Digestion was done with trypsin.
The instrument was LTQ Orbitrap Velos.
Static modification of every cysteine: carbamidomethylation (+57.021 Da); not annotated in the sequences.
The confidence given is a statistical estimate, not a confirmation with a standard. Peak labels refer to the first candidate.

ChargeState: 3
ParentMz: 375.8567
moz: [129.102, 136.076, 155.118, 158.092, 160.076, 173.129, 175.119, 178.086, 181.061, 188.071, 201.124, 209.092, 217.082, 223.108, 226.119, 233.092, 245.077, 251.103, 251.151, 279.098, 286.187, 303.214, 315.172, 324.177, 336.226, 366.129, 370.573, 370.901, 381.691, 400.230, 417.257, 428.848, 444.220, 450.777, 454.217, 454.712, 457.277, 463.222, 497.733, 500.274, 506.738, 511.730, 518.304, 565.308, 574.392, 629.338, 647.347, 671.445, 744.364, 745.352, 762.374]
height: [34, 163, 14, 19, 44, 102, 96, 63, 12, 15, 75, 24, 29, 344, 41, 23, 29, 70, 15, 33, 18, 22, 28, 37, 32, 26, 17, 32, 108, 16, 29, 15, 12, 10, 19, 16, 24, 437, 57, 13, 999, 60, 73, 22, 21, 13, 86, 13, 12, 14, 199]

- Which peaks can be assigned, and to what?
  175.119 [y1] | 303.214 [y2] | 417.257 [y3] | 518.304 [y4] | 647.347 [y5] | 324.177 [y5²⁺] | 762.374 [y6] | 381.691 [y6²⁺] | 463.222 [y7²⁺] | 506.738 [y8²⁺] | 201.124 [b2] | 158.092 [y1-NH3] | 286.187 [y2-NH3] | 400.230 [y3-NH3] | 629.338 [y5-H2O] | 315.172 [y5-H2O²⁺] | 744.364 [y6-H2O] | 745.352 [y6-NH3] | 454.217 [y7-H2O²⁺] | 454.712 [y7-NH3²⁺] | 497.733 [y8-H2O²⁺] | 173.129 [a2] | 217.082 [int. DE-CO] | 223.108 [int. SY-CO] | 233.092 [int. SY-H2O] | 245.077 [int. DE] | 251.103 [int. SY] | 279.098 [int. YD] | 366.129 [int. SYD] | 136.076 [Imm-Y]

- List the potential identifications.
  LSYDETNKR
Posterior probability: 99%
Not ruled out: nothing close

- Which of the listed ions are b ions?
  b2.